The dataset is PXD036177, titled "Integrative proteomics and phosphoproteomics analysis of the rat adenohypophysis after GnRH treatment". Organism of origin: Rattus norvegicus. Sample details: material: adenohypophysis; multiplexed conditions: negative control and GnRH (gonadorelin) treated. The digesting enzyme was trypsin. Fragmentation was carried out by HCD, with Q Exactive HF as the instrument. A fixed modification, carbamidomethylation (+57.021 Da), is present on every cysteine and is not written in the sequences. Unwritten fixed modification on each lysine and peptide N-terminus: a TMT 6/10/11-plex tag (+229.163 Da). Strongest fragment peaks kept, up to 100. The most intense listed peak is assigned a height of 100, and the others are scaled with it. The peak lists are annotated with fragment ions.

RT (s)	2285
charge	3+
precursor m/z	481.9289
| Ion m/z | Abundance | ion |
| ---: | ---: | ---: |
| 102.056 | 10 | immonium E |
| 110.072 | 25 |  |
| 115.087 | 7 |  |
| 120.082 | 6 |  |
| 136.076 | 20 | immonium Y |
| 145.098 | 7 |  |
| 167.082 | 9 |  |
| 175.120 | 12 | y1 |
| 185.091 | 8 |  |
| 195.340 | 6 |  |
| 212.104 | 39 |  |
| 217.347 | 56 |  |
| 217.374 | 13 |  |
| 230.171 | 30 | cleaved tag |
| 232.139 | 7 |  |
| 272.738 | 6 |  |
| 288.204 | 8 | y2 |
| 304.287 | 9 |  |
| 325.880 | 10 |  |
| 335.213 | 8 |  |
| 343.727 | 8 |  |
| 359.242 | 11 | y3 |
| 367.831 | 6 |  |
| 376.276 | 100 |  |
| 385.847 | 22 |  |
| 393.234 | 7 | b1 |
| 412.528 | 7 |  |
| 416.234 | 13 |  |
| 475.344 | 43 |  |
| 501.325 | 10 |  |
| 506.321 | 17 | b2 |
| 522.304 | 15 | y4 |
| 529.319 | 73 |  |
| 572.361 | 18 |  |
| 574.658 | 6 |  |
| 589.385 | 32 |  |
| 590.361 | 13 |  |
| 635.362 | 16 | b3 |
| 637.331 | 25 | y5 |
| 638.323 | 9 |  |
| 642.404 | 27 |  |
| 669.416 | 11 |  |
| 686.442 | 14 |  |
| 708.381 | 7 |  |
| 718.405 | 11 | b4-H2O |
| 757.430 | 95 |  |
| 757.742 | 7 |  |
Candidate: YLETADYAIR (secure, 99%)
Modified residues: only the fixed ones
Molecular formula: C63[13C]4H103N14[15N]O20
Error: +2.8 ppm
Protein: AP-2 complex subunit alpha (Ap2a1, A0A8I6A4J2)
Organism: Rattus norvegicus
Precursor neutral mass: 1442.765 Da
Order taken from the database: T4-A5